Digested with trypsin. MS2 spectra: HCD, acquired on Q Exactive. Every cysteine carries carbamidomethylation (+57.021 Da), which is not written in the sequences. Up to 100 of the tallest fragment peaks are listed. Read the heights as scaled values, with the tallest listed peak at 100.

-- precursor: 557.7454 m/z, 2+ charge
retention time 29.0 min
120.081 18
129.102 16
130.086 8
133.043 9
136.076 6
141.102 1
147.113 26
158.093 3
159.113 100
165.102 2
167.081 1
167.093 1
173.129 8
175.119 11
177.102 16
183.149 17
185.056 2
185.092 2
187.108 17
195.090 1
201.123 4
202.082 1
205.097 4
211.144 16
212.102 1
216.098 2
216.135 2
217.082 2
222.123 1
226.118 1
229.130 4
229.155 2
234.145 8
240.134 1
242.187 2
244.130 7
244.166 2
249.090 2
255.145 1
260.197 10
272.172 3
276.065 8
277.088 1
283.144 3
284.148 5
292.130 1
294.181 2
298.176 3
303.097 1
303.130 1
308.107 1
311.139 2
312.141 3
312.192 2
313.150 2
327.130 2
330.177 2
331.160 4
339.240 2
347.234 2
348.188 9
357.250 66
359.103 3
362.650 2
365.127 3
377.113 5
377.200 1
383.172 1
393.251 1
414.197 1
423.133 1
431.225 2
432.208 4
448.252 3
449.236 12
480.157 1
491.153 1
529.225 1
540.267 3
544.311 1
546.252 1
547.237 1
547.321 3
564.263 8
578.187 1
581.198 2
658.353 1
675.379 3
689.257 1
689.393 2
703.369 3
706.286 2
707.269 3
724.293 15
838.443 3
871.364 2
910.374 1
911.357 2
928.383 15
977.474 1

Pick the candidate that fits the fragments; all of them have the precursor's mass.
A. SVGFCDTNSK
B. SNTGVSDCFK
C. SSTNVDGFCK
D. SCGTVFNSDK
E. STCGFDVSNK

A (SVGFCDTNSK).

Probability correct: 99%
Ions assigned: 120.08 (Imm-F), 129.10 (y1-H2O), 130.09 (y1-NH3), 133.04 (Imm-C(cam)), 147.11 (y1), 159.11 (a2), 177.10 (int GF-CO), 187.11 (b2), 202.08 (int NS), 205.10 (int GF), 216.10 (int TN), 216.14 (a3), 217.08 (int DT), 226.12 (b3-H2O), 234.15 (y2), 244.13 (b3), 276.07 (int CD), 303.13 (int TNS), 308.11 (int FC), 330.18 (y3-H2O), 331.16 (y3-NH3), 348.19 (y3), 359.10 (int CDT-H2O), 362.65 (y6 2+), 365.13 (int GFC), 377.11 (int CDT), 423.13 (int FCD), 431.23 (y4-H2O), 432.21 (y4-NH3), 449.24 (y4), 480.16 (int GFCD), 491.15 (int CDTN), 546.25 (y5-H2O), 547.24 (y5-NH3), 564.26 (y5), 706.29 (y6-H2O), 707.27 (y6-NH3), 724.29 (y6), 871.36 (y7), 910.37 (y8-H2O), 911.36 (y8-NH3), 928.38 (y8)